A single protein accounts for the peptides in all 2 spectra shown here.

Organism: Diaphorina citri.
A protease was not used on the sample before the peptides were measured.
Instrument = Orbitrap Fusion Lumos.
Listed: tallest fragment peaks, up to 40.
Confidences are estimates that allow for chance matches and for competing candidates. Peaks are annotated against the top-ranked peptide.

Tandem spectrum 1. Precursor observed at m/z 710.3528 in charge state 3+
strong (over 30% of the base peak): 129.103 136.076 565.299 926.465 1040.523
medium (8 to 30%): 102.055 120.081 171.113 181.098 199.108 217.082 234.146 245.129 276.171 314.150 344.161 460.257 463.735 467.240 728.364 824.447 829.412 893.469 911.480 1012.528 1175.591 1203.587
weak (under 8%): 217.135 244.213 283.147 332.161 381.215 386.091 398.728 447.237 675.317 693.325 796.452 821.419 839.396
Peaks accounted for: 136.076 immonium Y | 1040.523 b8 | 565.299 y5 | 926.465 y8 | 463.735 y8 2+ | 1012.528 a8 | 460.257 internal PSFK | 1203.587 b9 | 728.364 y6 | 120.081 immonium F | 824.447 b6 | 467.240 b3 | 1175.591 a9 | 893.469 b7-H2O | 276.171 internal FK | 829.412 y7 | 199.108 internal PT | 234.146 y2 | 314.150 internal PSF-H2O | 102.055 immonium E | 171.113 internal PT-CO | 911.480 b7 | 181.098 internal PT-H2O | 245.129 internal PF | 217.082 internal SE | 332.161 internal PSF | 796.452 a6 | 447.237 b7-H2O 2+ | 217.135 internal PF-CO | 693.325 internal PTYPSF | 381.215 y3
Top candidate: FYRPFISEYPTYPSFKS
Confidence: 99%

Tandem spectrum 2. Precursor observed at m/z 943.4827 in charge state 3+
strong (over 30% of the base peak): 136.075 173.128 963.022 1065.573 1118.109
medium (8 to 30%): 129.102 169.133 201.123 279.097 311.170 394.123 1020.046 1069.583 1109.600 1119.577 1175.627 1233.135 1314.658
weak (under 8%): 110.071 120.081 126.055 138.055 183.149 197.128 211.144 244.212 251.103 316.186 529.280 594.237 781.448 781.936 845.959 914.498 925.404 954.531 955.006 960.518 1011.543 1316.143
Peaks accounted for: 173.128 a2 | 1118.109 y19 2+ | 136.075 immonium Y | 963.022 y16 2+ | 1065.573 y9 | 201.123 b2 | 394.123 internal YDD | 1020.046 y17 2+ | 1314.658 y22 2+ | 1233.135 y21 2+ | 1175.627 y20 2+ | 1109.600 y19-NH3 2+ | 311.170 internal PVN | 169.133 internal PV-CO | 279.097 internal YD | 1069.583 y18 2+ | 183.149 internal IP-CO | 316.186 y3 | 197.128 internal PV | 211.144 internal IP | 110.071 immonium H | 781.448 y13 2+ | 1011.543 y17-NH3 2+ | 845.959 y14 2+ | 594.237 b5 | 251.103 internal YD-CO | 914.498 y15 2+
Top candidate: SIYDDPVNPHERINIPGYRYLPIS
Confidence: 99%

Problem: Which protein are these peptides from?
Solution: Uncharacterized protein LOC103524647 isoform X1 (LOC103524647, A0A1S3DUM4).

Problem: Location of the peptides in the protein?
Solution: FYRPFISEYPTYPSFKS (71-87), SIYDDPVNPHERINIPGYRYLPIS (87-110).

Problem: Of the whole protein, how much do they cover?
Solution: Sequence coverage: 40/241 residues, 17%.